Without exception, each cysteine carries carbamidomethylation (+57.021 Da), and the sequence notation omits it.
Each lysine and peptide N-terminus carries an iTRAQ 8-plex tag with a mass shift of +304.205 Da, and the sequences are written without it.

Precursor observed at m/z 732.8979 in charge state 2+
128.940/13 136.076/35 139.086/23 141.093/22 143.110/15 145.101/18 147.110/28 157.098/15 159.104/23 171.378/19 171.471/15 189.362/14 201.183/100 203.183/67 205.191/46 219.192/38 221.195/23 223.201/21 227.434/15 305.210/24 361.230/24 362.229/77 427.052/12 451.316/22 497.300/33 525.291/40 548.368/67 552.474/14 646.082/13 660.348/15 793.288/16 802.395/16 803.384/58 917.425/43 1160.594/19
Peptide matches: {"GYYDNPK": 0.95}
Modifications: only the fixed ones
Theoretical neutral mass: 1463.7870 Da
Matched intensity: 38%
Bonds covered: 5 of 6
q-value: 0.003
Measured neutral mass: 1463.781 Da
Explained peaks:
136.076: imm. Y
305.210: tag ion
362.229: b1+
451.316: y1+
497.300: a2+
525.291: b2+
548.368: y2+
803.384: b4+
917.425: b5+

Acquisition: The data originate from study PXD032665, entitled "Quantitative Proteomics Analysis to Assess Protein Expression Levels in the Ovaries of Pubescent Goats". The sample was obtained from Capra hircus. Sample conditions: strain: Anhui white goat; material: ovary; itraq mix: prepubertal and pubertal ovaries. Peptides were generated by digestion with trypsin. Mass spectrometer used: Q Exactive HF.